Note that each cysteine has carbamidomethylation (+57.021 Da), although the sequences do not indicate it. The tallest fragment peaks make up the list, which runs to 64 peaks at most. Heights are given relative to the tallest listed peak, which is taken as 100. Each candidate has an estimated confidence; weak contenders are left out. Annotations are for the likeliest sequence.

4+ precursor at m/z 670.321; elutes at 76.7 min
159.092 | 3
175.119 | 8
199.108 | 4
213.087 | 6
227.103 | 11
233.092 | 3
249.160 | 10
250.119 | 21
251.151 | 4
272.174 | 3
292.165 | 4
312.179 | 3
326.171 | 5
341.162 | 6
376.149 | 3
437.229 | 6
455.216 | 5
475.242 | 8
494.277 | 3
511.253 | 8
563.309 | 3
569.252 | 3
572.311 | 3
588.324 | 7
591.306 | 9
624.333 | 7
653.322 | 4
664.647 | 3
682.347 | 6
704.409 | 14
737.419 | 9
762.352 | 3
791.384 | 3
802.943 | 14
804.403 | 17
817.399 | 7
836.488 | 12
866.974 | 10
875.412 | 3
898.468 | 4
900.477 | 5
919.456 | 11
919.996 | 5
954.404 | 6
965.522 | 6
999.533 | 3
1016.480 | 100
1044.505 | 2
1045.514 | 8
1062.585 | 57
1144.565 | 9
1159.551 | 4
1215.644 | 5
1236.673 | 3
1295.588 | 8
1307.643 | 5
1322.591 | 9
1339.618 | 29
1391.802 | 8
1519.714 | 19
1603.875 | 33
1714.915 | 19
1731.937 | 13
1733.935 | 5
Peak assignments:
mz,ion
175.119,y1 +R
312.179,y2 +H
475.242,y3 +Y
588.324,y4 +L
804.403,y6 +SE
1016.480,y8 +PD
1144.565,y9 +K
1307.643,y10 +Y
1519.714,y12 +PD
341.162,b3 +GPW
591.306,b5 +IH
817.399,b7 +PE
1045.514,b9 +ID
1159.551,b10 +N
563.309,a5
376.149,internal PDY
437.229,internal WIH
455.216,internal PEID
159.092,immonium W
Match: GPWIHPEIDNPDYKPDSELYHR [very strong]
Mods: none; Calculated mass: 2677.2561 Da; Share of listed intensity explained: 36%; Backbone bonds with an ion: 13 of 21; Protein: Calreticulin (g.21895, A0A1B6GKB2); Location: 43-64; Residues the ladder does not order: G1-W3, I4-H5, P6-E7, I8-D9, P11-D12, P15-D16, S17-E18

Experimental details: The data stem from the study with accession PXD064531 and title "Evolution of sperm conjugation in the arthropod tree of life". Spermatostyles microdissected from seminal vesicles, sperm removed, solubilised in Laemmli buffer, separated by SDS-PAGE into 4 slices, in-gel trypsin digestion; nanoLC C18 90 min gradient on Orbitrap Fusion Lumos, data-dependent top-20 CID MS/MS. Peptides were generated by digestion with trypsin. The instrument was Orbitrap Fusion Lumos.